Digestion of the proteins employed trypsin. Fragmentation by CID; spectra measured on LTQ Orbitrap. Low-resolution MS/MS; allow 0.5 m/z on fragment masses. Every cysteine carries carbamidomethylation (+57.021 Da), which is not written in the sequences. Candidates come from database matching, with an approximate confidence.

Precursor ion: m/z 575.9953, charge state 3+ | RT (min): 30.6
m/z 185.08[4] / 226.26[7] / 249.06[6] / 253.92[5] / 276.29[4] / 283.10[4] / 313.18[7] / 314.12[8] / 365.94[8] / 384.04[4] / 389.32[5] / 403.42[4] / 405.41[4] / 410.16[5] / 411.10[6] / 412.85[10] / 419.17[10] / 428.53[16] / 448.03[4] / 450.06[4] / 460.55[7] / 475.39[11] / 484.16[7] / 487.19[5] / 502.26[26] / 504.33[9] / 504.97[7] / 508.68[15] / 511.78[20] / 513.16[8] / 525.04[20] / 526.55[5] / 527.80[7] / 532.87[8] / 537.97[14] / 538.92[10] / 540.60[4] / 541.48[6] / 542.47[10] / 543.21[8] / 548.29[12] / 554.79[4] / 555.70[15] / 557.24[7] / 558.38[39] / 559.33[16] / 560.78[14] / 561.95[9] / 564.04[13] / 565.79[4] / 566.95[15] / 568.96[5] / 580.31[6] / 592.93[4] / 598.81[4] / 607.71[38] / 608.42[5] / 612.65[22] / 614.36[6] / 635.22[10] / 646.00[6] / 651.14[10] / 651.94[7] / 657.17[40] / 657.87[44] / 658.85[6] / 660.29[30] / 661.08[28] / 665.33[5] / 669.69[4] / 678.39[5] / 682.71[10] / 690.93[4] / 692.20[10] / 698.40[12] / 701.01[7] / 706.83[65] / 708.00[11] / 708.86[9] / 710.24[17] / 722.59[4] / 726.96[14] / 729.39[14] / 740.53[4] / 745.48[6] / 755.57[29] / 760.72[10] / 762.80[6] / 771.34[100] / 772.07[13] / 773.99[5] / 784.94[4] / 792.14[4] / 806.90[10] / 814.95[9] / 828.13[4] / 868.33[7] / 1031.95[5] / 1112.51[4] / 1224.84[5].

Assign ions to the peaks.
389.32 (y(3) +NQK), 502.26 (y(4) +I), 729.39 (y(6) +NL), 607.71 (y(10)++), 657.17 (y(11)++ +V), 706.83 (y(12)++ +V), 771.34 (y(13)++ +E), 828.13 (y(14)++ +L), 185.08 (b(2) +AL), 314.12 (b(3) +E), 1224.84 (b(11)), 612.65 (b(11)++), 660.29 (b(12)-H2O++)

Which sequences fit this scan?
ALEVVEEKVNLINQK - 99%

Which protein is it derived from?
UDP-glucose 6-dehydrogenase (C8U37_10235, A0A2T5IQ34), residues 28 to 42.

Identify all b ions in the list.
b2, b3 and b11.

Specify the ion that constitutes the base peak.
m/z 771.34, ion y(13)++, the last 13 residues (EVVEEKVNLINQK), charge 2+.